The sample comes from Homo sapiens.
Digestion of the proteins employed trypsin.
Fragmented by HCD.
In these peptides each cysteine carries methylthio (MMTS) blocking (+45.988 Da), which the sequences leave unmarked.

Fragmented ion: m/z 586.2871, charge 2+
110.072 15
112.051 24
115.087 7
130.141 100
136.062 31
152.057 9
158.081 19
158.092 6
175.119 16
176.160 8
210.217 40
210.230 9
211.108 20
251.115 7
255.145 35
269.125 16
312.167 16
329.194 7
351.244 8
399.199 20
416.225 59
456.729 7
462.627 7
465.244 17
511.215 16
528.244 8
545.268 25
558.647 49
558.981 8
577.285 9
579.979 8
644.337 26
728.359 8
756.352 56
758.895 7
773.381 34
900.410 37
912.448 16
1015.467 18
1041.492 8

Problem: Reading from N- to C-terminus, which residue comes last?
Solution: Arginine, written R.

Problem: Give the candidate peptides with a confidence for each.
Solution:
1) [Acetyl]-AEREVESGPR (99%)

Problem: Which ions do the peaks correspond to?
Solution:
y4 416.225
b6 756.352
b8 900.410
y2-NH3 255.145
y7 773.381
y6 644.337
y5 545.268
b3 399.199
y8^2+ 465.244
b4-NH3 511.215
y8-NH3 912.448
y1 175.119
y3-NH3 312.167
prec-H2O^2+ 577.285
a6 728.359
b4 528.244
y9-NH3 1041.492
y8-NH3^2+ 456.729
y3 329.194
y1-NH3 158.092

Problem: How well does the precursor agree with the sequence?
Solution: Using the theoretical m/z of 586.2887, one obtains an error of -2.8 ppm.

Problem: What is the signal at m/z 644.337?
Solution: At m/z 644.337 the ion is y6, which denotes the last 6 residues (VESGPR), charge 1+.